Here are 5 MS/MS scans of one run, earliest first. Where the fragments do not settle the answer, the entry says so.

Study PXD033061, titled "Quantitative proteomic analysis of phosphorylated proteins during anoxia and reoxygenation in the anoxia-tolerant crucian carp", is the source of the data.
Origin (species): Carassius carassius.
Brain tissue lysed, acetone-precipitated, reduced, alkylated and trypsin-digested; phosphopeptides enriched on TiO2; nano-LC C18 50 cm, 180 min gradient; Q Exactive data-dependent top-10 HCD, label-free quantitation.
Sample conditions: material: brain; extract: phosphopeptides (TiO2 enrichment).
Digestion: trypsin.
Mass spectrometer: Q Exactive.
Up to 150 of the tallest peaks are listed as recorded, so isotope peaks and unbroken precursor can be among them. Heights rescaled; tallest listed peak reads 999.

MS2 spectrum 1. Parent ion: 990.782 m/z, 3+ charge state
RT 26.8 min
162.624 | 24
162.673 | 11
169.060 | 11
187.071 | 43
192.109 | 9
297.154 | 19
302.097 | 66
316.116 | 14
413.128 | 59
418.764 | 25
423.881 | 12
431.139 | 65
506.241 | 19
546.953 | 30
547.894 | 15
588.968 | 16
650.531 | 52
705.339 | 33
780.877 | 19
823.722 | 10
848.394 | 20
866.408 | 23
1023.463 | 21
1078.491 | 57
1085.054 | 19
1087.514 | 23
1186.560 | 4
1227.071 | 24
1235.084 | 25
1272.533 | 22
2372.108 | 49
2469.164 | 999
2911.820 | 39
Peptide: (+42.01)-SGEDAPAQQQNAEEQKQQQQAQEETK
Match confidence: 0.90
Other possibilities: none
PTMs: acetylation on the N-terminus
Backbone bonds with an ion: 8 of 25
Source protein: Synaptic vesicle membrane protein VAT-1 homolog (LOC113044145, A0A6P6JIR9)
Measured neutral mass: 2969.324 Da
Fragment matches: 506.24 = y4, 705.34 = y6, 866.41 = y14++, 2372.11 = y20, 1186.56 = y20++, 2469.16 = y21, 1235.08 = y21++, 187.07 = b2, 316.12 = b3, 431.14 = b4, 1078.49 = y18-NH3++, 169.06 = b2-H2O, 413.13 = b4-H2O, 297.15 = int(PAQ), 302.10 = int(GED)

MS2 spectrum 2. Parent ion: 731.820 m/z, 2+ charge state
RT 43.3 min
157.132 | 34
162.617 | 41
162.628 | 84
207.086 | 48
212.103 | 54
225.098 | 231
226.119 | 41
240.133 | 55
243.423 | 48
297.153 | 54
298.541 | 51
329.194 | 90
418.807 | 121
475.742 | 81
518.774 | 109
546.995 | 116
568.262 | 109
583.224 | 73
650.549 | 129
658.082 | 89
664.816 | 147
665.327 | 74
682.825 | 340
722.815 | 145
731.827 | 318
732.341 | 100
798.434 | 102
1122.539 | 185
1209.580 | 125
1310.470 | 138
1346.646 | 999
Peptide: HSS(+79.97)SADNLLEGPR
Match confidence: 0.45
Other possibilities: HSSS(+79.97)ADNLLEGPR, 0.40
These differ only in where the modification sits.
Measured neutral mass: 1461.625 Da
Fragment matches, taking the likeliest candidate: 329.19 = y3, 798.43 = y7, 225.10 = b2, 207.09 = b2-H2O, 682.83 = precursor-H3PO4++, 722.82 = precursor-H2O++

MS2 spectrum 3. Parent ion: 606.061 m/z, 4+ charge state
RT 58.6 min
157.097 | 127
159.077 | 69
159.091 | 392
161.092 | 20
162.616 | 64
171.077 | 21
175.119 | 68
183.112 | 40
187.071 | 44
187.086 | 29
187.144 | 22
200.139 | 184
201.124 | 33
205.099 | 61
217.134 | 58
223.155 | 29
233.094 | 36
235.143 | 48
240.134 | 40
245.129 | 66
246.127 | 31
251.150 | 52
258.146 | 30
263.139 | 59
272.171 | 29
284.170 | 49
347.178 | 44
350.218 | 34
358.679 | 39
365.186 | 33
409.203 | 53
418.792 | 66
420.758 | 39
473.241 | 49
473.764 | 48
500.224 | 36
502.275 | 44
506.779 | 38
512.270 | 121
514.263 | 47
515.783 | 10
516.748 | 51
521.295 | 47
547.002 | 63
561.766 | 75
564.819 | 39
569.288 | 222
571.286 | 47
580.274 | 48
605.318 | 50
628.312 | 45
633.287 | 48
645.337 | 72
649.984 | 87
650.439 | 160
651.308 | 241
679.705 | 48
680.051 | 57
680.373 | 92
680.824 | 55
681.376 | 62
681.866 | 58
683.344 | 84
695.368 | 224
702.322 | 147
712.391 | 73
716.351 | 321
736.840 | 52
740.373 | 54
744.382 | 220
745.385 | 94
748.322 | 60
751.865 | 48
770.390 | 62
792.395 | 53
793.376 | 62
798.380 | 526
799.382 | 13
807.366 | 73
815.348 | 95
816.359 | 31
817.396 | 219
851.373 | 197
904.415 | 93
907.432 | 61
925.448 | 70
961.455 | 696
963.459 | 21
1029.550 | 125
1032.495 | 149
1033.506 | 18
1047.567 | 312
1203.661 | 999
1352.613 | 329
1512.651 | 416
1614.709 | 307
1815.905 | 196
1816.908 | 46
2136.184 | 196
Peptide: NIHRPVATGTVGWAGSTFGPMHK
Match confidence: 0.99
Other possibilities: none
PTMs: none
Backbone bonds with an ion: 12 of 22
Source protein: Beta-adducin isoform X1 (add2, A0A6P6MW59)
Measured neutral mass: 2420.215 Da
Fragment matches: 284.17 = y2, 512.27 = y4, 569.29 = y5, 716.35 = y6, 358.68 = y6++, 817.40 = y7, 409.20 = y7++, 961.46 = y9, 1032.50 = y10, 516.75 = y10++, 365.19 = b3, 521.30 = b4, 473.76 = b9++, 1047.57 = b10, 1203.66 = b12, 695.37 = b13++, 347.18 = b3-H2O, 1029.55 = b10-H2O, 515.78 = b10-NH3++, 564.82 = b11-H2O++, 200.14 = a2, 157.10 = int(VG), 159.08 = int(TG), 183.11 = int(TV-H2O), 201.12 = int(TV), 223.16 = int(IH-CO), 240.13 = int(GTV-H2O), 251.15 = int(IH), 258.15 = int(GTV), 159.09 = W immonium, 1033.51 = y10 13C
Another precursor seems to contribute: DDIHVAFIC(+57.02)TENTSHEEHIR/4 at m/z 606.53, with 175.12 = y1, 580.27 = b5, 651.31 = b6, 683.34 = y5, 798.38 = b7, 907.43 = y7, 1352.61 = y11, 1512.65 = y12

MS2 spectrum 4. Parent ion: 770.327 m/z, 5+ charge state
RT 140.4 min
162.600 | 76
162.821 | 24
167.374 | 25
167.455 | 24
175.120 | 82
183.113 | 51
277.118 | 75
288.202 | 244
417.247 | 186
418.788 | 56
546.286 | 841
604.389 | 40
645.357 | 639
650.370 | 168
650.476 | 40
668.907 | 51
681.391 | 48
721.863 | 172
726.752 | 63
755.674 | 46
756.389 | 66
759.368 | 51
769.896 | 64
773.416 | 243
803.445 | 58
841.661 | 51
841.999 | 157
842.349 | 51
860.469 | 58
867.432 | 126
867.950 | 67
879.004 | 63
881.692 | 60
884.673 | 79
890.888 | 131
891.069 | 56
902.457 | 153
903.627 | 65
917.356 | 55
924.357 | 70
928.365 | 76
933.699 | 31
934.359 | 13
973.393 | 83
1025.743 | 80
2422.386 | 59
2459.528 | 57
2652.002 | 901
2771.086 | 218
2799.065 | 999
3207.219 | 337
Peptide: S(+79.97)AKDSDDDEEVVHVDRDHFMDEFFEQVEEIR
Match confidence: 0.50
Other possibilities: SAKDS(+79.97)DDDEEVVHVDRDHFMDEFFEQVEEIR, 0.40
These differ only in where the modification sits.
Source protein: Syntaxin-1B (LOC113119657, A0A6P6RH79)
Measured neutral mass: 3846.599 Da
Fragment matches, taking the likeliest candidate: 175.12 = y1, 288.20 = y2, 417.25 = y3, 546.29 = y4, 645.36 = y5, 773.42 = y6, 902.46 = y7, 841.66 = b21+++, 2652.00 = b22, 884.67 = b22+++, 2799.07 = b23, 933.70 = b23+++, 1025.74 = b25+++, 756.39 = y6-NH3, 2771.09 = a23, 277.12 = int(EF)

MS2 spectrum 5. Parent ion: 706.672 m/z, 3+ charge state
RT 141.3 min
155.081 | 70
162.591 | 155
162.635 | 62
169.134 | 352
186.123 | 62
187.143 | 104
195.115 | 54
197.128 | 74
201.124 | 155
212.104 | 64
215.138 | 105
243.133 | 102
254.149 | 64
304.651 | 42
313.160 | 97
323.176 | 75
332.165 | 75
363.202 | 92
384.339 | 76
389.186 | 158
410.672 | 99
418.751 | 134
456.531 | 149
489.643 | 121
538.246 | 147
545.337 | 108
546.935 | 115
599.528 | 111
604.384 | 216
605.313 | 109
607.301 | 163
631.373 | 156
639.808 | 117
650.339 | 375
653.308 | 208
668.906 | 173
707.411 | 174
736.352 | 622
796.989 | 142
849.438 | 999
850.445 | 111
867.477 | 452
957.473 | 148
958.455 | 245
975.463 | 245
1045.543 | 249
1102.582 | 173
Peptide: QMNLS(+79.97)PPPAGPVIMSIEEK
Match confidence: 0.90
Other possibilities: none
PTMs: phosphorylation on S5
Backbone bonds with an ion: 4 of 18
Measured neutral mass: 2116.994 Da
Fragment matches: 605.31 = y5, 736.35 = y6, 849.44 = y7, 1102.58 = y10, 653.31 = b6-H3PO4, 975.46 = b10-H3PO4, 254.15 = int(GPV), 332.17 = int(IMS), 363.20 = int(PPPA), 850.45 = y7 13C